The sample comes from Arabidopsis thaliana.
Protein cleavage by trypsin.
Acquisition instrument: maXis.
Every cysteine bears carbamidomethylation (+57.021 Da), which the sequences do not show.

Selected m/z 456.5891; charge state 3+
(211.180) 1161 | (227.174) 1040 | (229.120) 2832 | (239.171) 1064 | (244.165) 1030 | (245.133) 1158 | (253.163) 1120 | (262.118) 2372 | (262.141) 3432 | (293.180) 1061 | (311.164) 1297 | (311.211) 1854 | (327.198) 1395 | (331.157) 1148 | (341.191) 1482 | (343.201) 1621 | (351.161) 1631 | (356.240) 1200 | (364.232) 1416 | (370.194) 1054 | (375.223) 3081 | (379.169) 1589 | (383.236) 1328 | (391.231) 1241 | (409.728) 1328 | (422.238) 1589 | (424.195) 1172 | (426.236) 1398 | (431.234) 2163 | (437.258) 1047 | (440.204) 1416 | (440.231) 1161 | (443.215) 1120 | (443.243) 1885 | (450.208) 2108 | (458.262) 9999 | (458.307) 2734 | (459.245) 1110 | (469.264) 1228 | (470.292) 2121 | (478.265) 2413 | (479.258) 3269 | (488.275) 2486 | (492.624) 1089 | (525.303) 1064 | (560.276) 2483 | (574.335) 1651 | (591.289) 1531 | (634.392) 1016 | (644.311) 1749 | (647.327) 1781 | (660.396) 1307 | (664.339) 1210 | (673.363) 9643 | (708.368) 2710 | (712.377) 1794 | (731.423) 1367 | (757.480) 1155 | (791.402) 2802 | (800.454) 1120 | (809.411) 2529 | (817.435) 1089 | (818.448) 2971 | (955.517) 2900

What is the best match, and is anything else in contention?
ADLIHSAATILDK (98%)

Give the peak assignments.
262.141: y2, 479.258: int. DLIH, 375.223: y3, 818.448: y8, 955.517: y9, 708.368: b7, 488.275: b10-H2O++, 478.265: y9++, 470.292: y4-H2O, 364.232: int. LIH, 731.423: y7, 409.728: y8++, 660.396: y6, 469.264: y9-H2O++, 800.454: y8-H2O

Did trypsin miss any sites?
None present.

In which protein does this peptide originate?
DExH-box ATP-dependent RNA helicase DExH12 (BRR2A, Q9SYP1), residues 978 to 990; it is shared, with other genes numbering 8.